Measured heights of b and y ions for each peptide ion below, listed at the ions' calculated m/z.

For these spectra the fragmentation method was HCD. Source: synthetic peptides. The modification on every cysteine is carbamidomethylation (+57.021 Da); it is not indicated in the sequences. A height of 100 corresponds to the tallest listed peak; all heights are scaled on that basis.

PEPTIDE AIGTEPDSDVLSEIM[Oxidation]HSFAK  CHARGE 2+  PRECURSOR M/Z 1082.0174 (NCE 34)
147.113	54	y1
185.128	100	b2
242.150	32	b3
343.198	29	b4
365.218	40	y3
452.250	45	y4
589.309	49	y5
736.345	27	y6
1065.503	56	y9
1178.587	77	y10
1691.795	60	y15

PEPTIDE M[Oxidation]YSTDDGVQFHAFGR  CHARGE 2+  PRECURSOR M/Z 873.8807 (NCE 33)
175.119	29	y1
232.140	36	y2
311.106	64	b2
379.209	56	y3
398.138	19	b3
450.246	67	y4
509.764	16	y9^2
567.278	8	y10^2
587.305	70	y5
675.315	8	y12^2
718.831	13	y13^2
734.373	58	y6
862.432	77	y7
961.500	19	y8
1013.388	6	b9
1018.522	100	y9
1133.549	70	y10
1248.576	63	y11
1349.623	58	y12
1436.655	99	y13
1599.719	6	y14

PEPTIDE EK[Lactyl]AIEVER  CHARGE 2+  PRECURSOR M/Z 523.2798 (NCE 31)
175.119	56	y1
304.162	17	y2
330.166	17	b2
371.703	2	b6^2
401.203	11	b3
403.230	24	y3
458.759	6	y7^2
532.273	57	y4
645.357	44	y5
716.394	100	y6
916.510	1	y7

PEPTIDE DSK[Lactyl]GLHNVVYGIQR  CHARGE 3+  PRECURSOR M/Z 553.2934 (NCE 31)
152.092	1	y2^2
175.119	16	y1
203.066	11	b2
208.634	1	y3^2
287.148	2	b5^2
303.178	8	y2
318.677	6	y5^2
355.677	3	b6^2
403.182	7	b3
412.698	15	b7^2
416.262	8	y3
460.204	4	b4
462.233	8	b8^2
473.283	57	y4
543.296	15	y9^2
573.288	1	b5
593.299	1	b10^2
599.838	1	y10^2
628.349	19	y11^2
636.346	100	y5
678.351	1	b12^2
710.347	7	b6
728.407	17	y12^2
735.415	30	y6
742.381	1	b13^2
771.923	1	y13^2
824.390	16	b7
834.483	9	y7
923.458	21	b8
948.526	10	y8
1022.527	9	b9
1085.585	2	y9
1242.611	1	b11
1255.691	1	y11

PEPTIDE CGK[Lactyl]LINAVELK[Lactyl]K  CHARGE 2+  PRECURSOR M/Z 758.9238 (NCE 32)
147.113	70	y1
347.229	81	y2
418.175	2	b3
460.313	79	y3
464.750	1	b8^2
531.260	5	b4
550.340	4	y9^2
585.813	8	b10^2
589.356	47	y4
650.398	5	y10^2
685.871	16	b11^2
688.424	25	y5
873.504	87	y7
986.588	100	y8
1099.672	74	y9
1299.788	11	y10
1356.810	5	y11

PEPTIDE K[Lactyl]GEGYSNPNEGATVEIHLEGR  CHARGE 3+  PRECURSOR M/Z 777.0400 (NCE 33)
175.119	64	y1
232.140	44	y2
258.145	50	b2
306.167	30	y5^2
362.709	5	y6^2
387.187	72	b3
427.230	6	y7^2
444.209	17	b4
474.267	53	y4
476.764	10	y8^2
527.288	13	y9^2
562.807	9	y10^2
574.746	10	b10^2
591.317	13	y11^2
607.272	9	b5
611.326	95	y5
655.839	11	y12^2
712.860	11	y13^2
724.410	66	y6
761.386	72	y14^2
808.347	30	b7
818.408	8	y15^2
853.453	100	y7
861.924	6	y16^2
943.456	7	y17^2
952.521	59	y8
1019.443	8	b9
1053.569	88	y9
1124.606	36	y10
1181.627	97	y11
1310.670	32	y12
1424.713	21	y13
1521.766	19	y14

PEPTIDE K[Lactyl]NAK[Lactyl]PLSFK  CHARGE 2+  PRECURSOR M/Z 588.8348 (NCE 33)
147.113	16	y1
294.181	12	y2
315.166	31	b2
381.213	28	y3
386.203	43	b3
431.755	1	y7^2
494.297	4	y4
586.320	33	b4
591.350	100	y5
683.372	1	b5
791.466	23	y6
796.456	1	b6
862.503	41	y7
976.546	31	y8

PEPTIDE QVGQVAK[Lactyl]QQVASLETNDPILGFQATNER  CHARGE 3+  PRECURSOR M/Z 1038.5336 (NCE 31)
175.119	12	y1
228.134	7	b2
285.156	10	b3
304.162	4	y2
392.222	6	b7^2
413.214	10	b4
418.204	20	y3
456.251	5	b8^2
512.283	10	b5
518.265	1	y9^2
519.252	16	y4
569.814	11	b10^2
583.320	13	b6
590.289	26	y5
605.333	2	b11^2
623.333	28	y11^2
648.849	2	b12^2
680.846	3	y12^2
718.348	22	y6
769.912	5	b14^2
783.436	14	b7
852.913	1	y15^2
865.416	24	y7
877.458	6	b16^2
911.495	11	b8
922.438	100	y8
934.971	2	b17^2
988.490	3	y18^2
1035.522	48	y9
1039.553	32	b9
1138.621	21	b10
1148.606	6	y10
1209.659	10	b11
1245.659	66	y11
1262.656	9	b23^2
1296.691	8	b12
1360.686	10	y12
1474.729	4	y13
1575.776	9	y14
1639.865	2	b15
1704.819	3	y15
1868.935	4	b17

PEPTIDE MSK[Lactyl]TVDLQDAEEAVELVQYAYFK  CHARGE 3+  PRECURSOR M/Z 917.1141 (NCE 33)
147.113	58	y1
294.181	53	y2
419.196	22	b3
424.215	12	b7^2
457.245	52	y3
520.244	18	b4
528.282	42	y4
545.758	13	b9^2
619.312	24	b5
630.337	100	y10^2
691.345	47	y5
734.339	29	b6
819.404	27	y6
830.417	13	y14^2
847.423	22	b7
918.472	84	y7
975.482	11	b8
1031.556	30	y8
1090.509	16	b9
1160.599	36	y9
1330.704	15	y11

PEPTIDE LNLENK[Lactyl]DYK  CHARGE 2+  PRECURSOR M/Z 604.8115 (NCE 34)
147.113	26	y1
228.134	100	b2
310.176	39	y2
341.218	10	b3
425.203	22	y3
625.319	24	y4
739.362	67	y5
868.405	64	y6
981.489	90	y7
1095.532	41	y8

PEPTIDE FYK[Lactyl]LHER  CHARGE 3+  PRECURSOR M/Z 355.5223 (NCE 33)
175.119	49	y1
221.114	19	y3^2
277.656	4	y4^2
304.162	30	y2
311.139	1	b2
377.714	16	y5^2
441.220	71	y3
459.246	2	y6^2
511.255	2	b3
554.305	100	y4
754.421	42	y5

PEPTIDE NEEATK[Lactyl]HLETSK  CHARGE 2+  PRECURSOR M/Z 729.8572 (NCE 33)
147.113	29	y1
234.145	37	y2
244.093	100	b2
335.193	49	y3
373.135	68	b3
373.172	3	b6^2
444.173	19	b4
457.751	5	y7^2
464.235	39	y4
508.275	10	y8^2
543.793	16	y9^2
545.220	6	b5
577.319	45	y5
608.314	30	y10^2
672.836	17	y11^2
714.378	93	y6
745.336	10	b6
882.395	10	b7
914.494	43	y7
995.479	17	b8
1015.542	74	y8
1086.579	77	y9
1124.522	18	b9
1215.622	67	y10
1225.570	7	b10
1312.602	4	b11

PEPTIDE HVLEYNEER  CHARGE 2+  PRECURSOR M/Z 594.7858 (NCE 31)
175.119	31	y1
237.135	59	b2
304.162	14	y2
321.666	1	b5^2
350.219	5	b3
433.204	2	y3
443.209	1	b7^2
479.261	6	b4
526.256	2	y8^2
547.247	3	y4
642.325	2	b5
710.310	13	y5
756.367	1	b6
839.353	15	y6
885.410	2	b7
952.437	100	y7
1014.453	1	b8
1051.505	25	y8